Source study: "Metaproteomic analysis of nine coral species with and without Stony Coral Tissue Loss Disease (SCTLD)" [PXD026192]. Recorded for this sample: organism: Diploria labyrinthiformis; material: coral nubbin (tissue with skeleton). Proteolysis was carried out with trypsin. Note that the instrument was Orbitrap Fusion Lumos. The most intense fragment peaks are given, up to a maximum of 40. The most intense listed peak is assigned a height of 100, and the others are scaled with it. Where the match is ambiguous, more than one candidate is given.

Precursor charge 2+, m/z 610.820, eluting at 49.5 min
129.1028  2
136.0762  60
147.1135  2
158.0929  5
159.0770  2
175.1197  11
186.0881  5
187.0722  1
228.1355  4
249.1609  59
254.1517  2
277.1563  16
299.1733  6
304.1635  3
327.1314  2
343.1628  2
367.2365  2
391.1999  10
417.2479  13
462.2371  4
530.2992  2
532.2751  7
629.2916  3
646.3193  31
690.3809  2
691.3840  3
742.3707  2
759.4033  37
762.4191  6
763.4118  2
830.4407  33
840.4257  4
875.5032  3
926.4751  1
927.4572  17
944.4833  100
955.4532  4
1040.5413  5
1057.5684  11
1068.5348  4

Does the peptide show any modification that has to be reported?
No, none to report.

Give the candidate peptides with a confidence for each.
YLNALNDIER
Match probability: 0.99
Alternative assignments: none found

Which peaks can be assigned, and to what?
y8 at 944.48, imm Y at 136.08, a2 at 249.16, y6 at 759.40, y7 at 830.44, y5 at 646.32, y8-NH3 at 927.46, b2 at 277.16, y3 at 417.25, y1 at 175.12, y9 at 1057.57, b3 at 391.20, y4 at 532.28, internal LNA at 299.17, y1-NH3 at 158.09, internal NA at 186.09, y9-NH3 at 1040.54, b4 at 462.24, internal LN at 228.14, y2 at 304.16, y5-NH3 at 629.29, internal LND at 343.16, y6-NH3 at 742.37, y8-H2O at 926.48

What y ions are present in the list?
y1, y2, y3, y4, y5, y6, y7, y8 and y9.